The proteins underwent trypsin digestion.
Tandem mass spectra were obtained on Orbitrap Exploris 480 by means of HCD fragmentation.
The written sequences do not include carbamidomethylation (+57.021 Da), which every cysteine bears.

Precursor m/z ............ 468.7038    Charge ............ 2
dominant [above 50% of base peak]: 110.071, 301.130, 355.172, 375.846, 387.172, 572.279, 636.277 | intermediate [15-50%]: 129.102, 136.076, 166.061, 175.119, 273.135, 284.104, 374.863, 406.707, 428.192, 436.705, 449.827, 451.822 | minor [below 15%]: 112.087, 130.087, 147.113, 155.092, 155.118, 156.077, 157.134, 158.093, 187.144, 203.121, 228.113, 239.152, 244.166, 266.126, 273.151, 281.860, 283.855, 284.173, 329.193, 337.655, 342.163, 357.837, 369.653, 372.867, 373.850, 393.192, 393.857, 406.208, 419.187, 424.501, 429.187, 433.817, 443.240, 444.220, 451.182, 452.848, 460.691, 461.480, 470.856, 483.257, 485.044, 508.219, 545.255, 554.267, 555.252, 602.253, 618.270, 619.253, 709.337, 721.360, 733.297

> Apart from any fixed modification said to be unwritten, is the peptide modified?
Yes. To be listed: oxidation on M5.

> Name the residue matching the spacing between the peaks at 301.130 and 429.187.
Peak-to-peak difference 128.057; matches glutamine (Q), residue mass 128.059.

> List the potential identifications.
YHQDM(+15.99)AR 99%

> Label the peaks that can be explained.
mz,ion
175.119,y1
393.192,y3
508.219,y4
636.277,y5
387.172,y6++
301.130,b2
429.187,b3
158.093,y1-NH3
329.193,y3-CH4SO
444.220,y4-CH4SO
572.279,y5-CH4SO
618.270,y5-H2O
619.253,y5-NH3
709.337,y6-CH4SO
355.172,y6-CH4SO++
273.135,a2
436.705,precursor-CH4SO++
110.071,immonium H
112.087,immonium R-NH3
136.076,immonium Y

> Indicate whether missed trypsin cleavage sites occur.
No, none.